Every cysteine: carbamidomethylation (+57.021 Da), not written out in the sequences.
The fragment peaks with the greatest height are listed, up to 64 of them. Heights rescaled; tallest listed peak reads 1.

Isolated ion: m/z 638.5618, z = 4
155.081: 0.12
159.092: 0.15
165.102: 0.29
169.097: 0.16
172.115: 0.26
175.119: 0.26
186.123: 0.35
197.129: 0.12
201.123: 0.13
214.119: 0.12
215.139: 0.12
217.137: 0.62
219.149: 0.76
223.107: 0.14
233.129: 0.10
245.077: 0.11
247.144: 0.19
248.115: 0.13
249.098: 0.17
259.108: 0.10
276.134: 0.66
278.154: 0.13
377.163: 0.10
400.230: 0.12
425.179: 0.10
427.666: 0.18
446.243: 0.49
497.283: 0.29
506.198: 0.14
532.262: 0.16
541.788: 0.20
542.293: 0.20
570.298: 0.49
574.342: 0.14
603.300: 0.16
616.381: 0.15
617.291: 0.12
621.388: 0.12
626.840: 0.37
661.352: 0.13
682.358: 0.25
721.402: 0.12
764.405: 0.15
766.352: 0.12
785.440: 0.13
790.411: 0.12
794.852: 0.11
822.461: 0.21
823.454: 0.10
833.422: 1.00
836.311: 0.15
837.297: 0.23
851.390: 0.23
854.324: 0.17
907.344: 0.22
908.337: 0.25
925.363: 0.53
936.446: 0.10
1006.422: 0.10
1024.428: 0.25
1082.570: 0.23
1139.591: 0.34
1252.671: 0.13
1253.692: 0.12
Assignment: QHEQSEDAVFQLGPYTFKPAMK
ID confidence: almost certain, 99%
Alternative assignments: nothing close
PTMs: none
Calculated monoisotopic mass: 2550.2213 Da
Intensity explained: 56%
Bonds covered: 11 of 21
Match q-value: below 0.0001
Order not fixed by the main ion series: Q1-D7, F10-Q11, P14-Y15, P19-A20, M21-K22
Peak annotations: internal-GP (155.081), internal-PA (169.097), internal-VF-CO (219.149), internal-ED (245.077), internal-VF (247.144), b2-H2O (248.115), b2-NH3 (249.098), internal-FQ (276.134), y2 (278.154), b7^2+ (427.666), y4 (446.243), b4-NH3 (506.198), y9^2+ (541.788), y9^2+ isotope (542.293), y10^2+ (570.298), y5 (574.342), y11^2+ (626.840), y12-NH3^2+ (682.358), y6 (721.402), y13^2+ (764.405), y7 (822.461), b7-H2O (836.311), b7-NH3 (837.297), b7 (854.324), b8-H2O (907.344), b8-NH3 (908.337), b8 (925.363), b9-H2O (1006.422), b9 (1024.428), y9 (1082.570), y10 (1139.591), y11 (1252.671)

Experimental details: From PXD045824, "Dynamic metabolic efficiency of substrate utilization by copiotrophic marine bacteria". Organisms in this study: Alteromonas macleodii and Ruegeria pomeroyi DSS-3. Experimental condition: strain: DSS-3; material: cells; medium: acetate. The peptides come from proteins digested with trypsin. Instrument used: Orbitrap Fusion.